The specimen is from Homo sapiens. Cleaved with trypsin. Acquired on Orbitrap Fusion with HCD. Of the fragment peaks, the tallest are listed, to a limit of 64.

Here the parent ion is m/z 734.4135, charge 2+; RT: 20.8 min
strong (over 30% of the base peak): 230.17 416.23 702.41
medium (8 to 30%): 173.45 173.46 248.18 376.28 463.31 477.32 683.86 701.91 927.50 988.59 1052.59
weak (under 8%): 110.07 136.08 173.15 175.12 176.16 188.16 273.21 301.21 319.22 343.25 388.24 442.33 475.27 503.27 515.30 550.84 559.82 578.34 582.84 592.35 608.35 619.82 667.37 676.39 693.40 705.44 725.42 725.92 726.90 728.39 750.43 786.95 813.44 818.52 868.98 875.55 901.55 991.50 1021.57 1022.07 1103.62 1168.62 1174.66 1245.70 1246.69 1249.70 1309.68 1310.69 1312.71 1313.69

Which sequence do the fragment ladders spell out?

The precursor ion (m/z 734.4135, charge 2+) has a neutral mass of 1466.812 Da.

y series, read from the C-terminus, starting from water plus a proton (19.018):
y1 376.28: +357.26 = K(+229.16)
y2 477.32: +101.04 = T
y3 592.35: +115.03 = D
y4 705.44: +113.09 = L/I
y5 818.52: +113.08 = L/I
y7 1052.59: +234.07 = a gap (could be M(+15.99) + S, in either order)
Subtracting the last y ion from MH+: 415.23 = a gap (could be W, or A + D, or E + G, after taking off the terminal +229.16, in either order)

b fragments, read from the N-terminus, starting with one proton (1.007):
b1 301.21: +300.20 = A with the terminal +229.16
b2 416.23: +115.02 = possibly D
b3 503.27: +87.04 = S
b? 991.50: +488.23 = a gap, not read here
Remaining mass between the last b ion and MH+ - H2O: 458.31 = a gap (could be K(+229.16) + T, in either order)

The complement of y 818.52 lies 147.04 from b 503.27: M(+15.99)

Reading, N- to C-terminus: [TMT6plex]-A{115.02}SM[Oxidation]LLDTK[TMT6plex] (unresolved stretches are given as masses). Mass does not tell L from I, so L stands for either.

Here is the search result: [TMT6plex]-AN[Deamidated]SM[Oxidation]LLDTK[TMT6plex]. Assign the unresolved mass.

N[Deamidated] accounts for the 115.02 gap (calc. 115.027).
The peptide's calculated mass is 1466.806 Da.

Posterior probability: 0.99
Fragment assignments:
mz,ion
702.41,prec-CH4SO++
416.23,b2
230.17,intact tag
988.59,y7-CH4SO
477.32,y2
927.50,b7-CH4SO
376.28,y1
1052.59,y7
301.21,b1
1103.62,y8-CH4SO
592.35,y3
991.50,b7
273.21,a1
388.24,a2
818.52,y5
901.55,y6-CH4SO
705.44,y4
475.27,a3
503.27,b3